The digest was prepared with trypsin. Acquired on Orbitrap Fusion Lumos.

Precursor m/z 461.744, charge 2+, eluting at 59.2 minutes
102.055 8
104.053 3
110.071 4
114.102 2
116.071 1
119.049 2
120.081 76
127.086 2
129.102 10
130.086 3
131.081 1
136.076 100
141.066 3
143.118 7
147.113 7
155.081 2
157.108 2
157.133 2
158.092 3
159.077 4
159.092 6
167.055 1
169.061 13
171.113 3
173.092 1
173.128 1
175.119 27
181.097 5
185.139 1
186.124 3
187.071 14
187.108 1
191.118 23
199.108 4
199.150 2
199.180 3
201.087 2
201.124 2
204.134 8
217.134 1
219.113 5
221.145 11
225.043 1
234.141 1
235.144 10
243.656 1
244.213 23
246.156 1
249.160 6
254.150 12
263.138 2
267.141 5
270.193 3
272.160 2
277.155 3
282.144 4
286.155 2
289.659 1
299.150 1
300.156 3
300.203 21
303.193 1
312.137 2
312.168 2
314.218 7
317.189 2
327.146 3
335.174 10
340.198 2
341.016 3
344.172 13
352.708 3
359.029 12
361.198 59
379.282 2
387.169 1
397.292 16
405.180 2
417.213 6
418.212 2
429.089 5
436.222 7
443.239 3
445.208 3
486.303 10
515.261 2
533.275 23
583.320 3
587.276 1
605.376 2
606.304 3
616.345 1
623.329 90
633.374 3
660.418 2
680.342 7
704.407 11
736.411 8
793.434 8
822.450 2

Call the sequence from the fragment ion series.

For precursor m/z 461.744 and charge 2+: neutral mass 921.473 Da.

The y ladder begins at 19.018 (water plus a proton) and is read from the C-terminus:
y1 175.119: +156.101 = R
y2 361.198: +186.079 = W
y4 623.329: +262.131 = maybe V + Y; order not shown
y5 736.411: +113.082 = L/I
y6 793.434: +57.023 = G
MH+ minus the last y ion: 129.05 = E

b ladder from the N-terminus, baseline proton = 1.007:
b? 187.071: +186.064 = maybe W, or A + D, or E + G; order not shown
b? 300.156: +113.085 = L/I

Combined: EGL[gap 262.131]WR. These steps give only the mass of each gap. I and L are not distinguished.

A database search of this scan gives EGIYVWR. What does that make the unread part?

262.131 = YV (calculated 262.132)
Its calculated mass is 921.471 Da, and the precursor gives 921.473.

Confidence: very strong
Identified fragments:
- 175.119: y1 +R
- 361.198: y2 +W
- 623.329: y4 +YV
- 312.168: y4^2
- 736.411: y5 +I
- 793.434: y6 +G
- 187.071: b2 +EG
- 300.156: b3 +I
- 157.108: y1-H2O
- 158.092: y1-NH3
- 344.172: y2-NH3
- 443.239: y3-NH3
- 606.304: y4-NH3
- 169.061: b2-H2O
- 282.144: b3-H2O
- 445.208: b4-H2O
- 102.055: a1
- 159.077: a2
- 272.160: a3
- 143.118: internal GI-CO
- 171.113: internal GI
- 235.144: internal YV-CO
- 249.160: internal IY-CO
- 263.138: internal YV
- 277.155: internal IY
- 286.155: internal VW
- 136.076: imm. Y
- 159.092: imm. W